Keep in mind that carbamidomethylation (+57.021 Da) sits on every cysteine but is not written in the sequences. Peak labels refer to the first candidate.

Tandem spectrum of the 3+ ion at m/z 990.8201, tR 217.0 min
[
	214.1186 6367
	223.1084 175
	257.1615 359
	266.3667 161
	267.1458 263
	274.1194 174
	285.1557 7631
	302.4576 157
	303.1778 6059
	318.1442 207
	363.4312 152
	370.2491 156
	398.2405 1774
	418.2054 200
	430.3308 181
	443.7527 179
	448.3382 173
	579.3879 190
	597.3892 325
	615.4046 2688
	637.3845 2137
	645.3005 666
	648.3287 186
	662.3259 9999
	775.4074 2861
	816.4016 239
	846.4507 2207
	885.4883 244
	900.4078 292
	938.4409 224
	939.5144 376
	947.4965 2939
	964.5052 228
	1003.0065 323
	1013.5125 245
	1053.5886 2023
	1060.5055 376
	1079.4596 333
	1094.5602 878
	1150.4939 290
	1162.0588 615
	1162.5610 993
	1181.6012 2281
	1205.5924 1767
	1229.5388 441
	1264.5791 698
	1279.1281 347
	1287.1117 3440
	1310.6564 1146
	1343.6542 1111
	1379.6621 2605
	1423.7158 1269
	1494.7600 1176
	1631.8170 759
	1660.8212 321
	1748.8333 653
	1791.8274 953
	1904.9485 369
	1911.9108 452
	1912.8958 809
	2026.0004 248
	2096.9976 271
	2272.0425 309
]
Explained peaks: b2 at 214.1186, a3 at 257.1615, b3-H2O at 267.1458, b3 at 285.1557, y2 at 303.1778, b4 at 398.2405, y3 at 418.2054, y5-NH3 at 645.3005, b6 at 648.3287, y5 at 662.3259, y6 at 775.4074, y14^2 at 816.4016, y7 at 846.4507, y8 at 947.4965, y9 at 1094.5602, y20^2 at 1162.0588, b11-NH3 at 1162.5610, y10 at 1181.6012, y21^2 at 1205.5924, y22^2 at 1287.1117, y11 at 1310.6564, y23^2 at 1343.6542, y12 at 1423.7158, y13 at 1494.7600, y14 at 1631.8170, b15 at 1660.8212, y15 at 1791.8274, y16 at 1904.9485
Interpretation: NVAIYSGFDVLCHALESFTALPFDQR [very high]
Formula: C135H200N34O40S | Calculated monoisotopic mass: 2969.4382 Da | Mass error: +0.1 ppm | Matched intensity: 76% | Backbone bonds with an ion: 19 of 25 | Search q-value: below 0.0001 | Source protein: Hydroxyacid-oxoacid transhydrogenase, mitochondrial (hphd-1, Q9U2M4) | Organism: Caenorhabditis elegans | Stretches of unproven order: N1-V2, G7-V10, P22-F23, Q25-R26

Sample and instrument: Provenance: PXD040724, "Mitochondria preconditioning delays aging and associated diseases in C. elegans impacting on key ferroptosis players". The sample derives from Caenorhabditis elegans. Recorded for this sample: material: whole worms; extract: tryptic digest of worm lysate. Protease: trypsin. Measurements were performed with Q Exactive as the instrument.